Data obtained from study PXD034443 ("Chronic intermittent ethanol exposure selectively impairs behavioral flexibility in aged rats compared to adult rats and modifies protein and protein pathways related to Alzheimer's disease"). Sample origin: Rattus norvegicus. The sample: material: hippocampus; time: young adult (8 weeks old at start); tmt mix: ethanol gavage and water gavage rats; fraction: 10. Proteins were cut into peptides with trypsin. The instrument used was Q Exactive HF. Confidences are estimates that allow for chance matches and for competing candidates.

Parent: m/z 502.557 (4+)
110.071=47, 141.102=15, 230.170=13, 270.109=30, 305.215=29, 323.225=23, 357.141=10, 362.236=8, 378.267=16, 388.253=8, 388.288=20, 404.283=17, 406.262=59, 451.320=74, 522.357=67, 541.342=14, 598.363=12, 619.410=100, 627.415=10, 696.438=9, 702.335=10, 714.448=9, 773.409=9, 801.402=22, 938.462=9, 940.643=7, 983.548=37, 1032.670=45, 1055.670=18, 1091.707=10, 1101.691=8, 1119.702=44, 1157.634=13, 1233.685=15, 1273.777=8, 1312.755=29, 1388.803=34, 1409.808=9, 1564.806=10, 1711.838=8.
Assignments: 451.320 (y1+ +K[+304.2071]); 522.357 (y2+ +A); 619.410 (y3+ +P); 406.262 (b1+ +[+304.2071]-T); 1032.670 (b4+ +PPK[+304.2071]); 1119.702 (b5+ +S); 1273.777 (b7+ +PG); 1388.803 (b8+ +D); 1101.691 (b5-H2O+); 378.267 (a1+); 1091.707 (a5+); 270.109 (int PGD); 357.141 (int SPGD); 627.415 (int PPK[+304.2071]); 714.448 (int PPK[+304.2071]S); 305.215 (intact tag)
Putative IDs:
#1 [+304.2071]-TPPK[+304.2071]SPGDPAK[+304.2071] 0.99
Modifications: a TMTpro tag on the N-terminus, a TMTpro tag on K4 and a TMTpro tag on K11
Molecular formula: C72[13C]21H154N16[15N]6O25
Theoretical neutral mass: 2006.1982 Da
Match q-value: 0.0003
Species: Rattus norvegicus
Order not shown by the fragments: P2-K4, P6-G7